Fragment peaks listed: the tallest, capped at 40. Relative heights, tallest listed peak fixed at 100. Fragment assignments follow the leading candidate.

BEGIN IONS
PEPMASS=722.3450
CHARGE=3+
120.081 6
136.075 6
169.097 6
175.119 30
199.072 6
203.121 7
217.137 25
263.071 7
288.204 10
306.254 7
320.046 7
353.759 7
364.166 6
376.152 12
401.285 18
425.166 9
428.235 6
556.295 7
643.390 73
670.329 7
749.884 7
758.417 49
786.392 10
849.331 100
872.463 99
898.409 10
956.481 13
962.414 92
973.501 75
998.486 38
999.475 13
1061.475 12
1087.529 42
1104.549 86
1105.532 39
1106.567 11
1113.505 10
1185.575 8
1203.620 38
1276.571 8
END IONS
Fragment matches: y1 +R (175.119) | y2 +L (288.204) | y3 +I (401.285) | y6 +GNA (643.390) | y7 +D (758.417) | y8 +N (872.463) | y9 +T (973.501) | y10 +M (1104.549) | y11 +V (1203.620) | b8 (849.331) | b9 +I (962.414) | b10 +V (1061.475) | y9-NH3 (956.481) | y10-NH3 (1087.529) | a2 (217.137) | int. M(ox)D (263.071) | int. LM(ox)D (376.152)
Rank 1: MLM(ox)DPMGGIVMTNDGNAILR
Conf.: toss-up, 40%
Alternative assignments: MLMDPM(ox)GGIVMTNDGNAILR (long shot, 30%); M(ox)LMDPMGGIVMTNDGNAILR (long shot, 25%)
Localization is not certain.

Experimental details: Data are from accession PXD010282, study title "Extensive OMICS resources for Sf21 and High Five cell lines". Species listed for the study: Spodoptera frugiperda and Trichoplusia ni. The sample: strain: High Five; material: cells; extract: tryptic peptides, high pH reversed-phase prefractionated; method: MaxQuant Andromeda peak list, HCD FTMS. For digestion, trypsin was used. Peaks come from MaxQuant's processed lists, in which most multiply charged fragments are given as 1+.